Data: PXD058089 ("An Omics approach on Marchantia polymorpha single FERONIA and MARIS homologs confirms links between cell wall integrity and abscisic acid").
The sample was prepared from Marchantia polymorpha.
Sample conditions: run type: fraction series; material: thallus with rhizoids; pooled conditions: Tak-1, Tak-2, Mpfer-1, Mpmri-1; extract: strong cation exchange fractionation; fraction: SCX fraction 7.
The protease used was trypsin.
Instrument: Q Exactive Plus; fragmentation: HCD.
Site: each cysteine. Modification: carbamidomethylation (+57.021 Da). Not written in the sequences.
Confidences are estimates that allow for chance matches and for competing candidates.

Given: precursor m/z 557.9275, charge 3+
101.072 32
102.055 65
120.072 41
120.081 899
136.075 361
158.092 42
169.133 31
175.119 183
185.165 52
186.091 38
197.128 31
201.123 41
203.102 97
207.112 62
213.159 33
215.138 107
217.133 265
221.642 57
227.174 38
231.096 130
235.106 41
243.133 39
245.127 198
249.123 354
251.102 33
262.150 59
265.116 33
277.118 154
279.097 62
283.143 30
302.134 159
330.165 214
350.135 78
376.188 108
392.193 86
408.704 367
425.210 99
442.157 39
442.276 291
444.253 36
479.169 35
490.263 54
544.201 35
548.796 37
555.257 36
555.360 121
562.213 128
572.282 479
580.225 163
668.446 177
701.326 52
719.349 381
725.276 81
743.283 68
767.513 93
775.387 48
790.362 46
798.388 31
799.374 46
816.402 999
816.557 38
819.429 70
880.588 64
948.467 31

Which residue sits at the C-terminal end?
R, that is, arginine.

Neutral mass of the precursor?
Evaluating 3 × (m/z − 1.00728) gives 1670.761 Da.

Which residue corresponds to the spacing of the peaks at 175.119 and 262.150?
Observed difference: 87.031. Matching residue: serine (S). Residue mass: 87.032.

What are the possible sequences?
1. TEAYDYLPFFYSR, 99%

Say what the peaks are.
immonium E 102.055; immonium F 120.081; immonium Y 136.075; y(1)-NH3 158.092; y(1) 175.119; a(2) 203.102; internal AY-CO 207.112; internal PF-CO 217.133; b(2) 231.096; internal AY 235.106; internal PF 245.127; internal YS 251.102; y(2) 262.150; internal YD 279.097; b(3) 302.134; internal AYD 350.135; internal PFF 392.193; y(6)^2+ 408.704; y(3) 425.210; internal YDY 442.157; y(4)-NH3 555.257; b(5)-H2O 562.213; y(4) 572.282; b(5) 580.225; y(5) 719.349; b(6)-H2O 725.276; b(6) 743.283; y(6)-H2O 798.388; y(6)-NH3 799.374; y(6) 816.402

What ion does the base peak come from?
The peak at m/z 816.402 comes from y(6), that is, the last 6 residues (PFFYSR), charge 1+.

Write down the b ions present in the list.
b2, b3, b5 and b6.

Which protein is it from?
monodehydroascorbate reductase (NADH) (Mp_7g06510, A0AAF6BWS7), residues 381 to 393.

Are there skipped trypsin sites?
Zero.